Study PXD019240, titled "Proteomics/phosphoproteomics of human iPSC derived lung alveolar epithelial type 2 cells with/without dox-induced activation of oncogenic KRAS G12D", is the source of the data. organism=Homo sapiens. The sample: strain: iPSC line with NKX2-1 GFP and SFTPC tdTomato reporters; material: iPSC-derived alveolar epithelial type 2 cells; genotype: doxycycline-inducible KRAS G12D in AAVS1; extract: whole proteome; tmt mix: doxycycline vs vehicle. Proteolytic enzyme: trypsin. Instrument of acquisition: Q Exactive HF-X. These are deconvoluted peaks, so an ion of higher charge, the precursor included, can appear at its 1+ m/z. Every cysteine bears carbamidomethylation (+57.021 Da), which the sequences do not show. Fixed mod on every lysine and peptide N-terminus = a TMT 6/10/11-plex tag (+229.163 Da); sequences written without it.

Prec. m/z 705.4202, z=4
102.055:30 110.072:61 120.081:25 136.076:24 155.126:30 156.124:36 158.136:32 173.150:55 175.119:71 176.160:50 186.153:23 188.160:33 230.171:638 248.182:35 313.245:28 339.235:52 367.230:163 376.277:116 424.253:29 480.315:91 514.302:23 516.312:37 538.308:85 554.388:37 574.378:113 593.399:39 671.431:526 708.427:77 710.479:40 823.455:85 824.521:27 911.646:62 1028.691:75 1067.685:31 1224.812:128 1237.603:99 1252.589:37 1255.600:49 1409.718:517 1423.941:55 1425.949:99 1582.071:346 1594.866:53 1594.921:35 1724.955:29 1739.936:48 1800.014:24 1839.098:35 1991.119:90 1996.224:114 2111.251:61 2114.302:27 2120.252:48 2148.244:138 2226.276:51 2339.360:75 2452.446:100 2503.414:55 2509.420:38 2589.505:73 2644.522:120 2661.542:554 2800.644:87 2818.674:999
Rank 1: HLLDDNGQDKPVKPPTK
Match confidence: 99%
Mods: only the fixed ones | Molecular formula: C115[13C]16H216N28[15N]4O35 | Monoisotopic mass: 2817.6524 Da | Error: -0.3 ppm | Intensity explained: 62% | Cleavages seen: 11 of 16 | Protein: Calpastatin (CAST, P20810) | Order not shown by the fragments: N6-D9, P11-V12, P15-T16
Peaks accounted for:
immonium H: 110.072
cleaved tag: 230.171
a1: 339.235
b1: 367.230
y1: 376.277
b2: 480.315
int. KPV: 554.388
y3: 574.378
b3: 593.399
y4: 671.431
b4: 708.427
b5: 823.455
int. KPVK: 911.646
y5: 1028.691
y7: 1224.812
b9: 1237.603
y8: 1582.071
b10: 1594.866
y12: 1996.224
y13: 2111.251
a13: 2120.252
b13: 2148.244
y14: 2226.276
y15: 2339.360
y16: 2452.446
prec: 2818.674